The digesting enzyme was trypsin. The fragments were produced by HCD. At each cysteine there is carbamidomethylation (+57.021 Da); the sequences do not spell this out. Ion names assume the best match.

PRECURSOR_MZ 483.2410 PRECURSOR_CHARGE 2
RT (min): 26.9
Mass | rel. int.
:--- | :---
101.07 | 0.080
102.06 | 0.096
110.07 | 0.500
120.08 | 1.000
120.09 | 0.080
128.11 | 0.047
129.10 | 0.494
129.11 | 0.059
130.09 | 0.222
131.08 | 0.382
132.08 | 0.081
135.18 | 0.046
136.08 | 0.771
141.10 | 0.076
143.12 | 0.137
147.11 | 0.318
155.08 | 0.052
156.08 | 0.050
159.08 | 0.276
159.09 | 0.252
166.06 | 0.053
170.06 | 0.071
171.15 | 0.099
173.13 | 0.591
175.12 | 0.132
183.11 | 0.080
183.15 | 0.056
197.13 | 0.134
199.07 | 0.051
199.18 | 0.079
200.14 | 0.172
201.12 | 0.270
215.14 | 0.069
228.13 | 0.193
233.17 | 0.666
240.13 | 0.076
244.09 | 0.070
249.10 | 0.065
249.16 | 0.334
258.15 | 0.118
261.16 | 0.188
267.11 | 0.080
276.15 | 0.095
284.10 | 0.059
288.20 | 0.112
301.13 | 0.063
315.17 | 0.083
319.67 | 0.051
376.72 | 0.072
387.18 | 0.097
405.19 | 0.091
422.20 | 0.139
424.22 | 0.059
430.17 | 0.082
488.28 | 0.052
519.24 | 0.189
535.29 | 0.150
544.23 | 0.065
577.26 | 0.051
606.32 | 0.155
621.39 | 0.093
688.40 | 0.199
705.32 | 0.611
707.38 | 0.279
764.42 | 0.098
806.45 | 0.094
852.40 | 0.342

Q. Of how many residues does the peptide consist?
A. It has 7 residues.

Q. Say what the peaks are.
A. {"147.11": "y_1", "276.15": "y_2", "519.24": "y_4", "705.32": "y_5", "852.40": "y_6", "261.16": "b_2", "129.10": "y_1-H2O", "130.09": "y_1-NH3", "258.15": "y_2-H2O", "387.18": "y_3-H2O", "233.17": "a_2", "430.17": "int WNE", "102.06": "immonium E", "120.08": "immonium F", "159.09": "immonium W"}

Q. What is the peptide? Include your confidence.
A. {"LFWNEEK": 0.85, "anything else": 0.15}

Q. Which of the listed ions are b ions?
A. b2.